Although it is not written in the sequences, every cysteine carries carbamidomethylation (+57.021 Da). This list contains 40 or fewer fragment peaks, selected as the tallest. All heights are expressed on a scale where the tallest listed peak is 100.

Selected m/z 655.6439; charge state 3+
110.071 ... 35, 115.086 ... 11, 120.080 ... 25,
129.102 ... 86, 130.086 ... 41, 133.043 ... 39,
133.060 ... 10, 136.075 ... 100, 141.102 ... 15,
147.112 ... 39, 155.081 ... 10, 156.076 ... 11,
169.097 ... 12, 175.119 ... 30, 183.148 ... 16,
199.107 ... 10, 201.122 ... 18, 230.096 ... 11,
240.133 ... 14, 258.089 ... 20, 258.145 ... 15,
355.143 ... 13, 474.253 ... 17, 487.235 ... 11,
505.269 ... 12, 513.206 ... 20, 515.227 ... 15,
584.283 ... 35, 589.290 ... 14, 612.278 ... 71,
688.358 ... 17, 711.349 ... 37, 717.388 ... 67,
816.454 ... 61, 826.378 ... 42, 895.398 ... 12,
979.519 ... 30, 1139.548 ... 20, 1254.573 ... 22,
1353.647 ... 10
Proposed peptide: PPCTGVVDCYVSRPTEK
Assignment confidence: 99%
Mods: only the fixed ones
Precursor error: -1.7 ppm
Matched intensity: 75%
Neutral mass: 1963.910 Da
Fragment matches:
110.071 ... 35 (?), 115.086 ... 11 (?), 120.080 ... 25 (?),
129.102 ... 86 (y1-18), 130.086 ... 41 (y1-17), 133.043 ... 39 (imm C(cam)),
133.060 ... 10 (?), 136.075 ... 100 (imm Y), 141.102 ... 15 (?),
147.112 ... 39 (y1), 155.081 ... 10 (?), 156.076 ... 11 (?),
169.097 ... 12 (?), 175.119 ... 30 (?), 183.148 ... 16 (?),
199.107 ... 10 (int(PT)), 201.122 ... 18 (?), 230.096 ... 11 (int(PC-28)),
240.133 ... 14 (?), 258.089 ... 20 (int(PC)), 258.145 ... 15 (y2-18),
355.143 ... 13 (b3), 474.253 ... 17 (y4), 487.235 ... 11 (?),
505.269 ... 12 (?), 513.206 ... 20 (b5), 515.227 ... 15 (int(PCTGV)),
584.283 ... 35 (a6), 589.290 ... 14 (?), 612.278 ... 71 (b6),
688.358 ... 17 (?), 711.349 ... 37 (b7), 717.388 ... 67 (y6),
816.454 ... 61 (y7), 826.378 ... 42 (b8), 895.398 ... 12 (?),
979.519 ... 30 (y8), 1139.548 ... 20 (y9), 1254.573 ... 22 (y10),
1353.647 ... 10 (y11)

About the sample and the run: Conditions of this sample: run type: standard. Peptides were fragmented with HCD. Sample: chemically synthesised peptides.